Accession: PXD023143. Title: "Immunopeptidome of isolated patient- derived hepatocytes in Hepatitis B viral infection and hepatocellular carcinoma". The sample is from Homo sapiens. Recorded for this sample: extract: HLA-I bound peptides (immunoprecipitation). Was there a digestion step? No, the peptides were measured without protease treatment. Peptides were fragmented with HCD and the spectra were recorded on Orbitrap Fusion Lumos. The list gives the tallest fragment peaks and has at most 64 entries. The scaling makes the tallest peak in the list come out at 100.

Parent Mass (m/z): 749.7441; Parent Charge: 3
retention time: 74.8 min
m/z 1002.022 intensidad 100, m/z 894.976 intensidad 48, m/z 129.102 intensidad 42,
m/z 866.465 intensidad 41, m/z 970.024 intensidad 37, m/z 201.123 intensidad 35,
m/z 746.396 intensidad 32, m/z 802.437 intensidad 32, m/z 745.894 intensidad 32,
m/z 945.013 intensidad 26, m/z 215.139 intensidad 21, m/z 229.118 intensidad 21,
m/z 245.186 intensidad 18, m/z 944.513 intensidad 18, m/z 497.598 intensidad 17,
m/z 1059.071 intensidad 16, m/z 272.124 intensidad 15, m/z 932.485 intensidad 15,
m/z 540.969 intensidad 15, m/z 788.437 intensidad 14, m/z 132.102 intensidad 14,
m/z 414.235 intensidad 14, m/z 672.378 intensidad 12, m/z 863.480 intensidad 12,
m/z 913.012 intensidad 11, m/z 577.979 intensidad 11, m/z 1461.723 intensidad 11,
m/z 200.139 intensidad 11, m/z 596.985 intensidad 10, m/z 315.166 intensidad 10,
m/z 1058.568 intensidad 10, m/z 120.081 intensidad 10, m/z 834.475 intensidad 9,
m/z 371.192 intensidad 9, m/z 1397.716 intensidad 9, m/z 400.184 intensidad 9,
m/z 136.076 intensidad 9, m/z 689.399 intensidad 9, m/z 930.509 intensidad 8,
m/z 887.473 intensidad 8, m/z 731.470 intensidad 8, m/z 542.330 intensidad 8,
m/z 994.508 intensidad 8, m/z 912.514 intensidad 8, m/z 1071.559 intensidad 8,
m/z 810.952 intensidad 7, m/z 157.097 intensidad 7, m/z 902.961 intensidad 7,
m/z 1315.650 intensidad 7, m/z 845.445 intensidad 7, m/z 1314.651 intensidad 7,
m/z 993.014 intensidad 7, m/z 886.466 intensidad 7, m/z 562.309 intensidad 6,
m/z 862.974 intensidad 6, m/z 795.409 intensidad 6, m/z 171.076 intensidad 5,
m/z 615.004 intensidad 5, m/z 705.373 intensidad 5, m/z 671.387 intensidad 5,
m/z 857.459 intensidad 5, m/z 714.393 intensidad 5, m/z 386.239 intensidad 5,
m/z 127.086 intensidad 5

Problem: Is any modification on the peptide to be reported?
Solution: Yes. To report: oxidation on M14.

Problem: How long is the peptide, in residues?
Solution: The peptide has 21 residues.

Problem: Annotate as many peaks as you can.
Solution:
- b19++, 1002.02
- b17++, 894.98
- GV-CO internal, 129.10
- b16++, 866.47
- DL-CO internal, 201.12
- b14++ iso1, 746.40
- b15++, 802.44
- b14++, 745.89
- b18++ iso1, 945.01
- DL internal, 229.12
- y2, 245.19
- b18++, 944.51
- b20++ iso1, 1059.07
- GVD internal, 272.12
- b9, 932.49
- y1, 132.10
- b4, 414.24
- b13++, 672.38
- b2, 200.14
- b3, 315.17
- b20++, 1058.57
- F immonium, 120.08
- QGVD internal, 400.18
- b6, 689.40
- b5, 542.33
- GV internal, 157.10
- b19-H2O++, 993.01
- y8-H2O, 886.47
- b6-H2O, 671.39
- b16-H2O++, 857.46
- a4, 386.24

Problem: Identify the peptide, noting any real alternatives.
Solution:
  AKDVKFGADARALM[Oxidation]LQGVDLL 0.99

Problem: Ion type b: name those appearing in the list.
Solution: b2, b3, b4, b5, b6, b9, b13, b14, b15, b16, b17, b18, b19 and b20.

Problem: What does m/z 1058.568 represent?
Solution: m/z 1058.568 is b20++: the first 20 residues (AKDVKFGADARALMLQGVDL), charge 2+.

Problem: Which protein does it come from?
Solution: 60 kDa heat shock protein, mitochondrial (HSPD1, P10809), residues 27 to 47.

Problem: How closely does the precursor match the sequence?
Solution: Against the calculated m/z of 749.7437, the error is +0.5 ppm.